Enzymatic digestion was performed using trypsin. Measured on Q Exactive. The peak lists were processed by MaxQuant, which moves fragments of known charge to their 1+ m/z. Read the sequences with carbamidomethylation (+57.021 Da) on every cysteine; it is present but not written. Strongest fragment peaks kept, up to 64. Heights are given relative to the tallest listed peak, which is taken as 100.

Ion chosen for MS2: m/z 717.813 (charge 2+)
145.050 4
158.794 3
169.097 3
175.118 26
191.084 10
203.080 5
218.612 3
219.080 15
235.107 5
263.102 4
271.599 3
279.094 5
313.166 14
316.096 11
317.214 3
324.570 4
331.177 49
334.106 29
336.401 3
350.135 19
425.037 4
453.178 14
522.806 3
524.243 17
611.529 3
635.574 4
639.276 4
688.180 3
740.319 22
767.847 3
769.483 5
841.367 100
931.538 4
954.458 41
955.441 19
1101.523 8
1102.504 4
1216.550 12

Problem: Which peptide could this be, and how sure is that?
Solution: MSDFLTTDAYDR
Confidence: 0.99

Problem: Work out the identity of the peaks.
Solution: {"y1": 175.118, "y4": 524.243, "y5": 639.276, "y6": 740.319, "y7": 841.367, "y8": 954.458, "y9": 1101.523, "y10": 1216.550, "b2": 219.080, "b3": 334.106, "b3-18": 316.096, "a2": 191.084, "int. AY": 235.107, "int. DF": 263.102, "int. SDF": 350.135}

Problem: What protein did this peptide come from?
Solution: Bifunctional glyoxylate cycle protein (icl-1, Q10663), residues 951 to 962.